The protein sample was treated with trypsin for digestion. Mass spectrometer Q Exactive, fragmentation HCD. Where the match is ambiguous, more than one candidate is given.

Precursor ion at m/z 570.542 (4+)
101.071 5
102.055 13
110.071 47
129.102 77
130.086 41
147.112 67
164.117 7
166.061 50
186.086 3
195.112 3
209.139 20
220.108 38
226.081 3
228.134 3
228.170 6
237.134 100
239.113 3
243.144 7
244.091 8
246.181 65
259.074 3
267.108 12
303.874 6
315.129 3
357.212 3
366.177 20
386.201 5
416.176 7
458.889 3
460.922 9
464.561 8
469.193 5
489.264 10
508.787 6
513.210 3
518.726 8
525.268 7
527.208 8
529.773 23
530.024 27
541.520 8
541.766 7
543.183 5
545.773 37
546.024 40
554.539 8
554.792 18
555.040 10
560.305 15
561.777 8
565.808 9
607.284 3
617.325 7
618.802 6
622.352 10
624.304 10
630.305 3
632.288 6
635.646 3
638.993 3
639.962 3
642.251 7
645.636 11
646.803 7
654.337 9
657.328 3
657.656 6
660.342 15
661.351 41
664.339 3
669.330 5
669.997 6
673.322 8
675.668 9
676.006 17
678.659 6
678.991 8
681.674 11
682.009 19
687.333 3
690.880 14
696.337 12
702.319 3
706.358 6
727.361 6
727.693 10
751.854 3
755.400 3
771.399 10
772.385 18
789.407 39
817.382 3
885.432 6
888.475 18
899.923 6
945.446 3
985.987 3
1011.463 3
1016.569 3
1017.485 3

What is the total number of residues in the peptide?
The peptide has 19 residues.

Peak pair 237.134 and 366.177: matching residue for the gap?
A residue mass of 129.043, that of glutamate (E), matches the observed gap of 129.043.

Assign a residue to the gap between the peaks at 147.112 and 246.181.
That is a gap of 99.069, so it matches valine (V) (residue mass 99.068).

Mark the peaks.
147.112 [y1], 246.181 [y2], 489.264 [y4], 560.305 [y5], 661.351 [y6], 789.407 [y7], 888.475 [y8], 1016.569 [y9], 508.787 [y9²⁺], 565.808 [y10²⁺], 622.352 [y11²⁺], 690.880 [y12²⁺], 460.922 [y12³⁺], 755.400 [y13²⁺], 681.674 [y17³⁺], 727.361 [y18³⁺], 545.773 [y18⁴⁺], 237.134 [b2], 366.177 [b3], 513.210 [b4], 642.251 [b5], 518.726 [b8²⁺], 632.288 [b10²⁺], 696.337 [b11²⁺], 464.561 [b11³⁺], 635.646 [b16³⁺], 1017.485 [b17²⁺], 678.659 [b17³⁺], 129.102 [y1-H2O], 130.086 [y1-NH3], 228.170 [y2-H2O], 357.212 [y3-H2O], 771.399 [y7-H2O], 772.385 [y7-NH3], 386.201 [y7-H2O²⁺], 687.333 [b11-H2O²⁺], 209.139 [a2], 554.539 [p-CH4SO⁴⁺], 186.086 [internal AN], 226.081 [internal NE-H2O], 228.134 [internal LN], 239.113 [internal HE-CO], 243.144 [internal NK], 244.091 [internal NE], 267.108 [internal HE], 315.129 [internal ANE], 416.176 [internal TANE], 543.183 [internal HEM(ox)E], 101.071 [imm. Q], 102.055 [imm. E], 110.071 [imm. H], 546.024 [y18⁴⁺ isotope], 554.792 [p-CH4SO⁴⁺ isotope], 555.040 [p-CH4SO⁴⁺ 2nd isotope], 678.991 [b17³⁺ isotope], 682.009 [y17³⁺ isotope], 727.693 [y18³⁺ isotope]

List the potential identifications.
#1 VHEM(ox)EKEHLNKVQTANEVK	secure